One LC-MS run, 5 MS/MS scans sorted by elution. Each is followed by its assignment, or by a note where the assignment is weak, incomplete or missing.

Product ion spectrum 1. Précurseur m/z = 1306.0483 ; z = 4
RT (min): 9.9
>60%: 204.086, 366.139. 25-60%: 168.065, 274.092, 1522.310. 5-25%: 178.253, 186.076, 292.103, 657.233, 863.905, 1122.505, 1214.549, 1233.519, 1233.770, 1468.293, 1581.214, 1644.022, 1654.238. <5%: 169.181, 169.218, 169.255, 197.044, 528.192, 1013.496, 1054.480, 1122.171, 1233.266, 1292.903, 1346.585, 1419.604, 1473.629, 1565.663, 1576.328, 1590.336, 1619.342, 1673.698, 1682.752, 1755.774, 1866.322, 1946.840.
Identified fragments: no assignments
Proposed sequence: no reliable match
Measured neutral mass: 5220.164 Da

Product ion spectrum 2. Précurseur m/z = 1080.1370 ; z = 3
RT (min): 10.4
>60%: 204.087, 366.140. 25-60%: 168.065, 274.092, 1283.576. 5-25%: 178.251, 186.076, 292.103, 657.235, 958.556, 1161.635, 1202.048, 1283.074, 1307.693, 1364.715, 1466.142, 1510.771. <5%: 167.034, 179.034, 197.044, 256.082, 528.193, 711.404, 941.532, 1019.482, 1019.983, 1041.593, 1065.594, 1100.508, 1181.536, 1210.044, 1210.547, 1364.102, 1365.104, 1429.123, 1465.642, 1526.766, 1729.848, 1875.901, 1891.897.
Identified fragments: no assignments
Proposed sequence: no confident match
Measured neutral mass: 3237.389 Da

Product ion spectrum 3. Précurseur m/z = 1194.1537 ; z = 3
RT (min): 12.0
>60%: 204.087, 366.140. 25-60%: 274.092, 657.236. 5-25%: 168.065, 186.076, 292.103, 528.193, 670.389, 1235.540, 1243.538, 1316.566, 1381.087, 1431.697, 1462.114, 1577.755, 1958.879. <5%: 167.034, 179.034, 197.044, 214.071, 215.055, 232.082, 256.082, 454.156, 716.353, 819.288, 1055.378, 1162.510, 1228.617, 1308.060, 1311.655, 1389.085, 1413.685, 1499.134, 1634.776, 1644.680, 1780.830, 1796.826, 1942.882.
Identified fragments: no assignments
Proposed sequence: no reliable match
Measured neutral mass: 3579.439 Da

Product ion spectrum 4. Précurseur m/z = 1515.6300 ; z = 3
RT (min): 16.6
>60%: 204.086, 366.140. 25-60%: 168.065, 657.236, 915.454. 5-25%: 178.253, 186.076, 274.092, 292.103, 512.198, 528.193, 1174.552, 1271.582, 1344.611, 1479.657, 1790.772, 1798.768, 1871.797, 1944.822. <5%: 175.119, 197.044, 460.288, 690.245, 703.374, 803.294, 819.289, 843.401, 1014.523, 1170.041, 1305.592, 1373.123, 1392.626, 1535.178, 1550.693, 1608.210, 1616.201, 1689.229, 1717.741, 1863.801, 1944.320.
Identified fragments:
| m/z | ion |
|---|---|
| 366.14 | HexHexNAc |
| 204.09 | HexNAc |
| 915.45 | y8 |
| 657.24 | HexHexNAcNeuAc |
| 168.07 | HexNAc-2H2O |
| 274.09 | NeuAc-H2O |
| 186.08 | HexNAc-H2O |
| 1271.58 | Y1++ |
| 512.20 | HexHexNAcFuc |
| 292.10 | NeuAc |
| 528.19 | Hex2HexNAc |
| 1344.61 | Y1+Fuc++ |
| 1174.55 | y10 |
| 1479.66 | y13 |
| 703.37 | y6 |
| 1170.04 | Y0++ |
| 1014.52 | y9 |
| 1392.63 | y12 |
| 1373.12 | Y2++ |
| 460.29 | y4 |
| 1305.59 | y11 |
| 1535.18 | Y4++ |
| 175.12 | y1 |
| 1550.69 | y14 |
| 1616.20 | Y5++ |
| 843.40 | b8-NH3 |
Proposed sequence: GLTFQQNASSMC(cam)VPDQDTAIR with an N-glycan of about 2206 Da, composition not settled [0.90]
Measured neutral mass: 4543.868 Da

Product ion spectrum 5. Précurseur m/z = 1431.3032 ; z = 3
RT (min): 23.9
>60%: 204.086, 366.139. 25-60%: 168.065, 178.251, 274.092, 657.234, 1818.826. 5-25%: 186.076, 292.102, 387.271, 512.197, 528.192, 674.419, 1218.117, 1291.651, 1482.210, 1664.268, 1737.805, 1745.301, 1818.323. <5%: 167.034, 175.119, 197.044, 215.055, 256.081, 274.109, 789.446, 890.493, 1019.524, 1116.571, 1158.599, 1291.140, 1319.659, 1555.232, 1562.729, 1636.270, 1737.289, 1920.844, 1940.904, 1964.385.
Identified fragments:
| m/z | ion |
|---|---|
| 366.14 | HexHexNAc |
| 204.09 | HexNAc |
| 274.09 | NeuAc-H2O |
| 657.23 | HexHexNAcNeuAc |
| 168.07 | HexNAc-2H2O |
| 186.08 | HexNAc-H2O |
| 292.10 | NeuAc |
| 1218.12 | Y1++ |
| 528.19 | Hex2HexNAc |
| 674.42 | y6 |
| 512.20 | HexHexNAcFuc |
| 387.27 | y3 |
| 1291.65 | Y1+Fuc++ isotope |
| 1562.73 | Y5++ |
| 890.49 | y8 |
| 1291.14 | Y1+Fuc++ |
| 175.12 | y1 |
| 789.45 | y7 |
| 1319.66 | Y2++ |
Proposed sequence: LDAPTNLQFVN(HexNAc4Hex5Fuc1NeuAc1)ETDSTVLVR [0.90]
Mods: an N-glycan of composition HexNAc4Hex5Fuc1NeuAc1 on N11
Theoretical neutral mass: 4290.8783 Da
Matched intensity: 73%
Measured neutral mass: 4290.888 Da
Order not shown by the fragments: L1-E12, S15-V17, L18-V19

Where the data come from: The sample derives from Homo sapiens. Experimental condition: run type: pooled QC. Cleaved with trypsin. Run on Orbitrap Fusion Lumos, fragmented with HCD.